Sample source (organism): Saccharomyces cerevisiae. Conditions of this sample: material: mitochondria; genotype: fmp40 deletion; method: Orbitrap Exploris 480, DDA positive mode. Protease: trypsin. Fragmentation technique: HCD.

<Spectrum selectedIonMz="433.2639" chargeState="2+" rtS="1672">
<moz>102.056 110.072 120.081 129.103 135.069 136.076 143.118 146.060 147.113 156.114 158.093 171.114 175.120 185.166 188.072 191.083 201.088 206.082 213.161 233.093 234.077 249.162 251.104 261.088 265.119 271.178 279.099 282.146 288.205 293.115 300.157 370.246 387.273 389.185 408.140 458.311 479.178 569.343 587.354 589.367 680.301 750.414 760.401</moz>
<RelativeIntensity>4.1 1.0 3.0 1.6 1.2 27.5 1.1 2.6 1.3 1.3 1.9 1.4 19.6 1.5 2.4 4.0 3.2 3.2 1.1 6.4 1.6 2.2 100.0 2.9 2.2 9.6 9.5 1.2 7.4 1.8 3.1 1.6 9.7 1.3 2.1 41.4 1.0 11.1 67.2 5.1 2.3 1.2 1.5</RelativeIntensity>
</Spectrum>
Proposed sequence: LYTTVIR
How sure: 95%
Modified residues: none
Calculated monoisotopic mass: 864.5069 Da
Explained intensity: 22%
Bonds covered: 4 of 6
Protein match: Glutathione S-transferase omega-like 2 (ECM4, P36156)
Residues: 290-296
Residues the ladder does not order: L1-Y2
Peak labels:
175.120	y1
288.205	y2
387.273	y3
589.367	y5
158.093	y1-NH3
271.178	y2-NH3
370.246	y3-NH3
249.162	a2
136.076	imm. Y